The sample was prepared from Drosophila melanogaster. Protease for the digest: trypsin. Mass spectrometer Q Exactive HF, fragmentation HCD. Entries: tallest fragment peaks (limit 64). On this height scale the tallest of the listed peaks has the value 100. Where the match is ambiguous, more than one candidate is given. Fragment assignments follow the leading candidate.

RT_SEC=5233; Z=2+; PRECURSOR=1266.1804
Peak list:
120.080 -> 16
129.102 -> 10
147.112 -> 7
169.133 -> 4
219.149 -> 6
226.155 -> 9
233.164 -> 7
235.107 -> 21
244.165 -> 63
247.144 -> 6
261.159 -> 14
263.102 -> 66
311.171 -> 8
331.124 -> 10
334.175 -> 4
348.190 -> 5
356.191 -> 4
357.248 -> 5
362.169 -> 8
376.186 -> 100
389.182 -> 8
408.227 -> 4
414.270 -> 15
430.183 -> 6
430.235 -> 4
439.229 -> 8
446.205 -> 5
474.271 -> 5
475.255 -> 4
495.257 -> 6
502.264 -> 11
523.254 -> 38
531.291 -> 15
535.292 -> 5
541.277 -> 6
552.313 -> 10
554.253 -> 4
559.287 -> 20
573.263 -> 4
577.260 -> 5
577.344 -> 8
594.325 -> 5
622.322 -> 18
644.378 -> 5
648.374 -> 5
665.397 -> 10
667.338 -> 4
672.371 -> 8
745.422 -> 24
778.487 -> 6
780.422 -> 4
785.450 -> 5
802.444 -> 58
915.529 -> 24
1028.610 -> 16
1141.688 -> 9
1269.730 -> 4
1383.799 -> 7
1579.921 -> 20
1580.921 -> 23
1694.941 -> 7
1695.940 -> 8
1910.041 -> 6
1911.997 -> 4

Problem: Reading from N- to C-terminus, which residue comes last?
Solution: K = lysine.

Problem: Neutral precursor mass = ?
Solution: With 1.00728 as the proton mass, (m/z − 1.00728) × 2 = 2530.346 Da.

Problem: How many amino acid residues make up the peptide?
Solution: Number of residues: 23.

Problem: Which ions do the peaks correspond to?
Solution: 147.11 is y(1)+, 244.17 is y(2)+, 357.25 is y(3)+, 414.27 is y(4)+, 648.37 is y(6)+, 745.42 is y(7)+, 802.44 is y(8)+, 915.53 is y(9)+, 1028.61 is y(10)+, 1141.69 is y(11)+, 1383.80 is y(13)+, 1579.92 is y(15)+, 1694.94 is y(16)+, 1910.04 is y(18)+, 263.10 is b(2)+, 376.19 is b(3)+, 523.25 is b(4)+, 622.32 is b(5)+, 129.10 is y(1)-H2O+, 226.16 is y(2)-H2O+, 235.11 is a(2)+, 348.19 is a(3)+, 495.26 is a(4)+, 594.33 is a(5)+, 219.15 is int FV-CO, 233.16 is int FL-CO, 247.14 is int FV, 261.16 is int FL, 311.17 is int PVN, 331.12 is int SQD, 334.18 is int FVS, 356.19 is int NQL, 389.18 is int GPAY, 408.23 is int FLF, 439.23 is int PVNQ, 502.26 is int PAYGI, 552.31 is int PVNQL, 665.40 is int PVNQLL, 120.08 is immonium F, 1580.92 is y(15)+ iso1, 1695.94 is y(16)+ iso1

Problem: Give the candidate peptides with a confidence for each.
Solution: DFLFVSQDPVNQLLLGPAYGIPK 99%

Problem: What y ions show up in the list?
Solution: y1, y2, y3, y4, y6, y7, y8, y9, y10, y11, y13, y15, y16 and y18.